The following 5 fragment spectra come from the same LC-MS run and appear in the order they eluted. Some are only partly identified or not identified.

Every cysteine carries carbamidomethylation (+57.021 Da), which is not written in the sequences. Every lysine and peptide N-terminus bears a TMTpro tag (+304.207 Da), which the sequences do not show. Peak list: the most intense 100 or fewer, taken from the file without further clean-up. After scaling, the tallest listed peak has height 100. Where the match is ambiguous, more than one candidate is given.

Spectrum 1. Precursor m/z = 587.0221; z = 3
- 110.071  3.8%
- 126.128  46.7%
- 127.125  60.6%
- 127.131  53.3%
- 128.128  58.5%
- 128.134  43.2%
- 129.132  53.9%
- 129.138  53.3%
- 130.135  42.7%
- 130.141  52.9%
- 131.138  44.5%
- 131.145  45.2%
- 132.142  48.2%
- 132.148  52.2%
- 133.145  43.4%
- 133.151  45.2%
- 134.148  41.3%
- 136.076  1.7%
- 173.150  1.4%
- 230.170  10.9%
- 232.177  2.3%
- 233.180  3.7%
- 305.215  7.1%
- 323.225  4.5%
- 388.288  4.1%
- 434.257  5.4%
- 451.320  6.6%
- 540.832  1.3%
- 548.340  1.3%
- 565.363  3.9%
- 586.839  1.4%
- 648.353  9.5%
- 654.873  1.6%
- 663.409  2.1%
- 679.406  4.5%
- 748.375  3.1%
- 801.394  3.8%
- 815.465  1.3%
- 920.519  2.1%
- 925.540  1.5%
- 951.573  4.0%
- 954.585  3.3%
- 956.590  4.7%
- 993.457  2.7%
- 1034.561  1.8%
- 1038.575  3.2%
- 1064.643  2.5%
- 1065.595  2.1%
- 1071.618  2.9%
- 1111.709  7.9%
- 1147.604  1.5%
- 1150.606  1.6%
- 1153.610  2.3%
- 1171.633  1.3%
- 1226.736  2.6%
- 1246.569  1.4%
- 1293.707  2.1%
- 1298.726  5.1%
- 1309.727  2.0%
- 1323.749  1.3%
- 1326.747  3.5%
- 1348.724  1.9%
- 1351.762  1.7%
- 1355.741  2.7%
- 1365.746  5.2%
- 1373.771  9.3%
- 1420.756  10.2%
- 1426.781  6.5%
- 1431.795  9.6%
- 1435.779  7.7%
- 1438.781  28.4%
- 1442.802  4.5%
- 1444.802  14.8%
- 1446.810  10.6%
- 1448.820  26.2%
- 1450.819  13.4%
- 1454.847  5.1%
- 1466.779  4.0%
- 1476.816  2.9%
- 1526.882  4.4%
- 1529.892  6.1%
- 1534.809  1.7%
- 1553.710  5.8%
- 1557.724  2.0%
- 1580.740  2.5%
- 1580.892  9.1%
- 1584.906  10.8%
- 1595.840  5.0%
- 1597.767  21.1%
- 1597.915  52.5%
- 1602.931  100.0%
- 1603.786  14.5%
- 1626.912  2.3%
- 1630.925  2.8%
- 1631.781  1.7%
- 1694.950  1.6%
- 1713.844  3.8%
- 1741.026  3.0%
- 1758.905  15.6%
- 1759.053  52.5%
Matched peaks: 451.320 (y1 +K), 565.363 (y2 +N), 679.406 (y3 +N), 1111.709 (y4 +K), 1226.736 (y5 +D), 663.409 (y6++ +V), 434.257 (b1 +E), 648.353 (b3 +VD), 540.832 (b4++ +K), 654.873 (b6++ +NN), 548.340 (y2-NH3), 1759.053 (precursor), 305.215 (intact tag), 126.128 (tag reporter), 127.125 (tag reporter), 127.131 (tag reporter), 128.128 (tag reporter), 128.134 (tag reporter), 129.132 (tag reporter), 129.138 (tag reporter), 130.135 (tag reporter), 130.141 (tag reporter), 131.138 (tag reporter), 131.145 (tag reporter), 132.142 (tag reporter), 132.148 (tag reporter), 133.145 (tag reporter), 133.151 (tag reporter), 134.148 (tag reporter)
Top candidate: EVDKNNK (0.90)
From protein: 4-galactosyl-N-acetylglucosaminide 3-alpha-L-fucosyltransferase 9 (Fut9, Q99JB3) | Stretches of unproven order: none

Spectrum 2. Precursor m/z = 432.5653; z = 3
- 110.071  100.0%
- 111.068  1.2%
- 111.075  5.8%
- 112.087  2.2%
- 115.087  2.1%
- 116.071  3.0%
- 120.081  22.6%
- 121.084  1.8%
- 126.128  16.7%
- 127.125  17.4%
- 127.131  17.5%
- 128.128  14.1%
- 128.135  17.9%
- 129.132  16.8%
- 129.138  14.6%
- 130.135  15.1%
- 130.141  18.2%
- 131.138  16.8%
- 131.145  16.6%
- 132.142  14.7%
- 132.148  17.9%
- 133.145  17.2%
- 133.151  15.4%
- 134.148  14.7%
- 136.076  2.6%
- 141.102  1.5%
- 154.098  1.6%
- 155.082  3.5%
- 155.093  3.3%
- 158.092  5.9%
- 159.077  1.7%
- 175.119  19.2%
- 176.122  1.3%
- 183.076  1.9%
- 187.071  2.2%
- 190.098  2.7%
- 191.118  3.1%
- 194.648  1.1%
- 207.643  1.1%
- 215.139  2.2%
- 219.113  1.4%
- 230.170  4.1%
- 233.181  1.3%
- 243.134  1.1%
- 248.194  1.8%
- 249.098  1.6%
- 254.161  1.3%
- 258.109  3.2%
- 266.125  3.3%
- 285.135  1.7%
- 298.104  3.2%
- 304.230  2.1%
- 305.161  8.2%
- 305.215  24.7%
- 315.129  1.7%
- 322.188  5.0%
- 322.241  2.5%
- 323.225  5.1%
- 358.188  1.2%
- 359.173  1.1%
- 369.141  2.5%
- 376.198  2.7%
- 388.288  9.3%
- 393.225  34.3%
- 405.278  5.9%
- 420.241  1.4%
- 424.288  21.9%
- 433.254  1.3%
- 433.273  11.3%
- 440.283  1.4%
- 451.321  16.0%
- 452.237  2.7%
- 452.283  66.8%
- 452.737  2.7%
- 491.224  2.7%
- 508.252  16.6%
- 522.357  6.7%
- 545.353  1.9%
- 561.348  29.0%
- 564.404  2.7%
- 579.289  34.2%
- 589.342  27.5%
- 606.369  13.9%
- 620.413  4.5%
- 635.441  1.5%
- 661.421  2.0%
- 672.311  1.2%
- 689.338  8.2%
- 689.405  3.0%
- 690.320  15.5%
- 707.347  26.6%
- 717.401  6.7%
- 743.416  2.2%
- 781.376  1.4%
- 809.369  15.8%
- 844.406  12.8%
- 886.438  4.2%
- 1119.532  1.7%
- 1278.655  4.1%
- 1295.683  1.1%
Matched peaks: 175.119 (y1 +R), 322.188 (y2 +F), 393.225 (y3 +A), 508.252 (y4 +D), 579.289 (y5 +A), 707.347 (y6 +Q), 844.406 (y7 +H), 452.283 (b1 +F), 589.342 (b2 +H), 717.401 (b3 +Q), 452.237 (b5++ +AD), 158.092 (y1-NH3), 305.161 (y2-NH3), 376.198 (y3-NH3), 491.224 (y4-NH3), 689.338 (y6-H2O), 690.320 (y6-NH3), 886.438 (b5-NH3), 424.288 (a1), 561.348 (a2), 689.405 (a3), 1295.683 (precursor), 159.077 (int. AD-CO), 187.071 (int. AD), 191.118 (int. AF-CO), 219.113 (int. AF), 258.109 (int. ADA), 266.125 (int. HQ), 315.129 (int. QAD), 110.071 (imm H), 112.087 (imm R-NH3), 120.081 (imm F), 305.215 (intact tag), 126.128 (tag reporter), 127.125 (tag reporter), 127.131 (tag reporter), 128.128 (tag reporter), 128.135 (tag reporter), 129.132 (tag reporter), 129.138 (tag reporter), 130.135 (tag reporter), 130.141 (tag reporter), 131.138 (tag reporter), 131.145 (tag reporter), 132.142 (tag reporter), 132.148 (tag reporter), 133.145 (tag reporter), 133.151 (tag reporter), 134.148 (tag reporter), 111.075 (imm H isotope), 121.084 (imm F isotope), 176.122 (y1 isotope), 452.737 (b5++ isotope)
Top candidate: FHQADAFR (0.99)
Stretches of unproven order: none

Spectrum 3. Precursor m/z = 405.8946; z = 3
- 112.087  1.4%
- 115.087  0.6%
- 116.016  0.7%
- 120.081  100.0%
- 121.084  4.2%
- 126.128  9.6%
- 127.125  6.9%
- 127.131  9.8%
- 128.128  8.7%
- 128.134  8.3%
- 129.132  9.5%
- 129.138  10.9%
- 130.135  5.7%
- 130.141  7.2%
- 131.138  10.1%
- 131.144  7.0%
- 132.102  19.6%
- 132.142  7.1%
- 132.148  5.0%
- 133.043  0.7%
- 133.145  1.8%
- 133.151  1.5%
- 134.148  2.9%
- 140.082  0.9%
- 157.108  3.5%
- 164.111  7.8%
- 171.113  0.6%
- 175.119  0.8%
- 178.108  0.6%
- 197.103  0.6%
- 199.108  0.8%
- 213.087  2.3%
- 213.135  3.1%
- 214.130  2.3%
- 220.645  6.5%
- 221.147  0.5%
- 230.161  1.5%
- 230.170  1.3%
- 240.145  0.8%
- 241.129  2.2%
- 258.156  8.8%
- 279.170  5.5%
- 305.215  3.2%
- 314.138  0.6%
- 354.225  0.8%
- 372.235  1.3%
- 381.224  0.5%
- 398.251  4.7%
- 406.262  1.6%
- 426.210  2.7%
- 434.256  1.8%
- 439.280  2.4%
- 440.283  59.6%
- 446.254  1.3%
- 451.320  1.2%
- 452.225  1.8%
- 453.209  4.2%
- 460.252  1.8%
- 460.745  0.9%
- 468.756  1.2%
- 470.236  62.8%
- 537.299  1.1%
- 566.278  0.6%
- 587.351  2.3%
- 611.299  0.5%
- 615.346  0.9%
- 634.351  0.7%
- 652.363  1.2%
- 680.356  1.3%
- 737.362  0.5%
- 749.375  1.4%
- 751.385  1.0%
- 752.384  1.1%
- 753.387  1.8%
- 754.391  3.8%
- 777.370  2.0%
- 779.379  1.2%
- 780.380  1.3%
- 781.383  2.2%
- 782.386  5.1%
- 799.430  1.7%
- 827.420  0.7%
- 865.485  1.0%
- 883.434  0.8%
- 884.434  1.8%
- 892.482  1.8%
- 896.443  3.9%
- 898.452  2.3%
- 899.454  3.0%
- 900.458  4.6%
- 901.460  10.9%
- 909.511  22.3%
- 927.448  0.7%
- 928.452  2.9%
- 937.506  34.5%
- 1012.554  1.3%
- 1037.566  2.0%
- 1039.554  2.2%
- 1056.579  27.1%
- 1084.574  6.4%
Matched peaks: 279.170 (y2 +FL), 937.506 (b5), 1084.574 (b6 +F), 737.362 (y6-H2O), 460.252 (b5-H2O++), 460.745 (b5-NH3++), 909.511 (a5), 1056.579 (a6), 112.087 (imm R-NH3), 120.081 (imm F), 305.215 (intact tag), 126.128 (tag reporter), 127.125 (tag reporter), 127.131 (tag reporter), 128.128 (tag reporter), 128.134 (tag reporter), 129.132 (tag reporter), 129.138 (tag reporter), 130.135 (tag reporter), 130.141 (tag reporter), 131.138 (tag reporter), 131.144 (tag reporter), 132.142 (tag reporter), 132.148 (tag reporter), 133.145 (tag reporter), 133.151 (tag reporter), 134.148 (tag reporter), 121.084 (imm F isotope)
Top candidate: RTPDYFL (0.60)

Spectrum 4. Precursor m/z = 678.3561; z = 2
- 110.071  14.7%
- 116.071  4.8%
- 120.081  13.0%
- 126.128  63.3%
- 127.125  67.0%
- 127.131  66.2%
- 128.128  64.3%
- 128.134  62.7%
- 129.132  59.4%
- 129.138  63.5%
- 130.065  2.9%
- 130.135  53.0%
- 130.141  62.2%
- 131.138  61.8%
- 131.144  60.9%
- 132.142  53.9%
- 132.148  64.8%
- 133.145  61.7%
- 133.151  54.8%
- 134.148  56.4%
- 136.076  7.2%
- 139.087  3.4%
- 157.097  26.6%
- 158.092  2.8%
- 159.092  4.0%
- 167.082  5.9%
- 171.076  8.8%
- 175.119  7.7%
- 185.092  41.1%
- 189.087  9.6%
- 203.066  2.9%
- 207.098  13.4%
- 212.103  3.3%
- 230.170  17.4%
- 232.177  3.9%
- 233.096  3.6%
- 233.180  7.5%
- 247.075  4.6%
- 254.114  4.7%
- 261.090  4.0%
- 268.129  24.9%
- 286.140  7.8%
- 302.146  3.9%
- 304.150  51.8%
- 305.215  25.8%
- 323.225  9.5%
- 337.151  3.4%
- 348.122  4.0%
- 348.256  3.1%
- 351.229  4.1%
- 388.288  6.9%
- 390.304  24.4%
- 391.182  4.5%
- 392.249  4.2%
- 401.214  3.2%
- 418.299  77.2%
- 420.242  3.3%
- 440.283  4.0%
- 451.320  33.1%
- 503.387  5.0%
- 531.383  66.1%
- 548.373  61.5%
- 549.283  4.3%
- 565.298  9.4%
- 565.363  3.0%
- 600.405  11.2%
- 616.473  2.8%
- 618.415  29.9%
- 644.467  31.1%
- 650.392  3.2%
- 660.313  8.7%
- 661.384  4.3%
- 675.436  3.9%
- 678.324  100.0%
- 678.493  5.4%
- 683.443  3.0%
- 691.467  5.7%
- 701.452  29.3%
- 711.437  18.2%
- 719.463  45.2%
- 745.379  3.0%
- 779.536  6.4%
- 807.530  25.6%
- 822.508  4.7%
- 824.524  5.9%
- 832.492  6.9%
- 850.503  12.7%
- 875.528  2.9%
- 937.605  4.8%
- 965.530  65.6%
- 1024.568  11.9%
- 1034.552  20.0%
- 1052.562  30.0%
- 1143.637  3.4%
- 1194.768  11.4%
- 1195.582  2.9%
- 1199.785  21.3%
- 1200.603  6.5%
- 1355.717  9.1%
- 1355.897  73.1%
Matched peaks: 207.098 (y2 +ST), 304.150 (y3 +P), 391.182 (y4 +S), 418.299 (b1 +I), 531.383 (b2 +L), 618.415 (b3 +S), 719.463 (b4 +T), 850.503 (b5 +M), 965.530 (b6 +D), 1052.562 (b7 +S), 189.087 (y2-H2O), 286.140 (y3-H2O), 600.405 (b3-H2O), 701.452 (b4-H2O), 832.492 (b5-H2O), 1034.552 (b7-H2O), 390.304 (a1), 503.387 (a2), 691.467 (a4), 822.508 (a5), 1024.568 (a7), 157.097 (int. SP-CO), 167.082 (int. SP-H2O), 185.092 (int. SP), 203.066 (int. DS), 233.096 (int. TM), 247.075 (int. MD), 348.122 (int. TMD), 305.215 (intact tag), 126.128 (tag reporter), 127.125 (tag reporter), 127.131 (tag reporter), 128.128 (tag reporter), 128.134 (tag reporter), 129.132 (tag reporter), 129.138 (tag reporter), 130.135 (tag reporter), 130.141 (tag reporter), 131.138 (tag reporter), 131.144 (tag reporter), 132.142 (tag reporter), 132.148 (tag reporter), 133.145 (tag reporter), 133.151 (tag reporter), 134.148 (tag reporter)
Top candidate: ILSTMDSPST (0.99)
From protein: Acetyl-CoA carboxylase 1 (Acaca, P11497) | Stretches of unproven order: S9-T10

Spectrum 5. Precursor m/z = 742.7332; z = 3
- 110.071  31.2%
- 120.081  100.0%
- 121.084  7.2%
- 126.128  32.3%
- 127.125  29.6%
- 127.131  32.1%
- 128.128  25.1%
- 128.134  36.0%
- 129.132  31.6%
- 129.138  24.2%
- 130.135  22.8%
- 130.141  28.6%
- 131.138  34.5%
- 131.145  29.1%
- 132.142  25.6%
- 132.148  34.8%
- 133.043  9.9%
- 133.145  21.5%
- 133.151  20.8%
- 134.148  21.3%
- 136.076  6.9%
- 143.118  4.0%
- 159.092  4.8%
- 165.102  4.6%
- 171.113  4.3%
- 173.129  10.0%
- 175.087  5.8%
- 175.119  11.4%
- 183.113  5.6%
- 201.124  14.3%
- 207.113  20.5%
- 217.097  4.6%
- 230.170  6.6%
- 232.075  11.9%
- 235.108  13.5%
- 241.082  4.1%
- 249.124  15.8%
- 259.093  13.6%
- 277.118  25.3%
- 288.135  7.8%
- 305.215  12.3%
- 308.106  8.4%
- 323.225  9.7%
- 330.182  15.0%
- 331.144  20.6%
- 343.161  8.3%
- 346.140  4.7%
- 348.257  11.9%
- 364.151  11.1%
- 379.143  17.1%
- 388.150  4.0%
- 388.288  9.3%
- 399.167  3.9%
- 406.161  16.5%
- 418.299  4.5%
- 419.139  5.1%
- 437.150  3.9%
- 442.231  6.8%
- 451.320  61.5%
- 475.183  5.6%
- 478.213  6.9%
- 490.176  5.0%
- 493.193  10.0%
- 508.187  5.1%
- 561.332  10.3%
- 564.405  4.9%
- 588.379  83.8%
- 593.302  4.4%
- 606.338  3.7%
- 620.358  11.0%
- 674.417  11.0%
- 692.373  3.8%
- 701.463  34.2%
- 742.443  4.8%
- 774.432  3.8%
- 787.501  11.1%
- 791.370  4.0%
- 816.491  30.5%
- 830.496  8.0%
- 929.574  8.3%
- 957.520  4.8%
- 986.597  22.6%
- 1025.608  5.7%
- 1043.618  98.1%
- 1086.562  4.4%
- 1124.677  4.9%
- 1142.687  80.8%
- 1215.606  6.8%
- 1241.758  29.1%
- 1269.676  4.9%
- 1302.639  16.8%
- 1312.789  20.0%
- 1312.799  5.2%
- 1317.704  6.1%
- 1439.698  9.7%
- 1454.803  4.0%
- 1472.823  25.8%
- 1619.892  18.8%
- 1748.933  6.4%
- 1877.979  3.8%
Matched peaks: 175.119 (y1 +R), 957.520 (y7), 1086.562 (y8 +E), 1215.606 (y9 +E), 1302.639 (y10 +S), 1439.698 (y11 +H), 561.332 (b2 +QQ), 674.417 (b3 +I), 787.501 (b4 +L), 1269.676 (b8), 110.071 (imm H), 120.081 (imm F), 305.215 (intact tag), 126.128 (tag reporter), 127.125 (tag reporter), 127.131 (tag reporter), 128.128 (tag reporter), 128.134 (tag reporter), 129.132 (tag reporter), 129.138 (tag reporter), 130.135 (tag reporter), 130.141 (tag reporter), 131.138 (tag reporter), 131.145 (tag reporter), 132.142 (tag reporter), 132.148 (tag reporter), 133.145 (tag reporter), 133.151 (tag reporter), 134.148 (tag reporter), 121.084 (imm F isotope)
Top candidate: QQILHSEEFLIFFDR (0.99)
Stretches of unproven order: Q1-Q2, F9-D14

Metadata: Species: Rattus norvegicus. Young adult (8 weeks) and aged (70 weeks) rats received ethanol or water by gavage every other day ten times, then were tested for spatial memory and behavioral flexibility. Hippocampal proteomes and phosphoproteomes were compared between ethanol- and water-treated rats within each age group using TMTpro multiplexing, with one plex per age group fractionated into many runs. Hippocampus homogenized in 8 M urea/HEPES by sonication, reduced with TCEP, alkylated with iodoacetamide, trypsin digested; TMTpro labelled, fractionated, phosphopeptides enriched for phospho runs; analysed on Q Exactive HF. Recorded for this sample: material: hippocampus; time: young adult (8 weeks old at start); tmt mix: ethanol gavage and water gavage rats; fraction: 4. Cleavage enzyme: trypsin. The measurements were made on Q Exactive HF.